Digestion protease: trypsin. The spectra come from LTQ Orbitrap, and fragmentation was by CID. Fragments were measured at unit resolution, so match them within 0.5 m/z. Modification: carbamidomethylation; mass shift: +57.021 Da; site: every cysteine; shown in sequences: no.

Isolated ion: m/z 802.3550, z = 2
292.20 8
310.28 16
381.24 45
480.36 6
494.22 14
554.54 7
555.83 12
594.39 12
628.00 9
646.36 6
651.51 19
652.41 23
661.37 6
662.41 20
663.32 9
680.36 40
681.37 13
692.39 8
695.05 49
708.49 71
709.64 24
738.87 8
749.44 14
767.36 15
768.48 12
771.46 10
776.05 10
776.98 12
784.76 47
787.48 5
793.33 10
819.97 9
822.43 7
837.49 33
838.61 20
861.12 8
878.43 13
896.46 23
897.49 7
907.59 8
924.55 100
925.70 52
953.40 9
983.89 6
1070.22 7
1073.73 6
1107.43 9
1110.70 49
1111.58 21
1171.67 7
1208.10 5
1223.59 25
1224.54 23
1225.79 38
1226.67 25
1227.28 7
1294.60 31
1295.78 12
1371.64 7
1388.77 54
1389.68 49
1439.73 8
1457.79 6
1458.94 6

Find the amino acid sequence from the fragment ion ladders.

For the precursor at m/z 802.3550 in charge state 2+, the neutral mass is 1602.695 Da.

In the y series, reading runs from the C-terminus and begins at water plus a proton (19.018):
y2 310.28: +291.26 = a gap that could be C(+57.02) + M, or K/Q + Y
y3 381.24: +70.96 = A
y4 480.36: +99.12 = V
y5 594.39: +114.03 = N
y6 651.51: +57.12 = G
y7 708.49: +56.98 = G
y8 837.49: +129.00 = E
y9 924.55: +87.06 = S
y10 1110.70: +186.15 = W
y11 1225.79: +115.09 = D
y12 1388.77: +162.98 = Y
Whole peptide (MH+) minus the last y ion: 214.93 = a gap that could be K/Q + S, or N + T

The b ions, taken from the N-terminus, build up from a proton (1.007):
b 494.22: +493.21 = a gap that this step does not resolve
b 680.36: +186.14 = W
b 767.36: +87.00 = S
b 896.46: +129.10 = E
b 953.40: +56.94 = G
b 1223.59: +270.19 = a gap that could be N + R
b 1294.60: +71.01 = A
b 1457.79: +163.19 = Y
The whole peptide (MH+ - H2O) lies 127.90 above the last b ion, matching K/Q

From these steps alone: [214.93]YDWSEGGNVAY(K/Q).

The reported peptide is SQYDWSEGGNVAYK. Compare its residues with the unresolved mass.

Gap 214.93 -> SQ (215.091)
Whole peptide: calculated 1602.695 Da, measured 1602.695.

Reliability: very high, 99%
What each peak is: 292.20 y2-H2O+, 310.28 y2+, 381.24 y3+, 480.36 y4+, 494.22 b4+, 555.83 y10++, 594.39 y5+, 651.51 y6+, 652.41 a5+, 662.41 b5-H2O+, 680.36 b5+, 681.37 b5+ isotope, 695.05 y12++, 708.49 y7+, 709.64 y7+ isotope, 749.44 b6-H2O+, 767.36 b6+, 793.33 precursor-H2O++, 837.49 y8+, 838.61 y8+ isotope, 878.43 b7-H2O+, 896.46 b7+, 897.49 b7+ isotope, 907.59 y9-NH3+, 924.55 y9+, 925.70 y9+ isotope, 953.40 b8+, 1107.43 b10-NH3+, 1110.70 y10+, 1111.58 y10+ isotope, 1223.59 b11+, 1224.54 b11+ isotope, 1225.79 y11+, 1226.67 y11+ isotope, 1294.60 b12+, 1295.78 b12+ isotope, 1371.64 y12-NH3+, 1388.77 y12+, 1389.68 y12+ isotope, 1439.73 b13-H2O+, 1457.79 b13+, 1458.94 b13+ isotope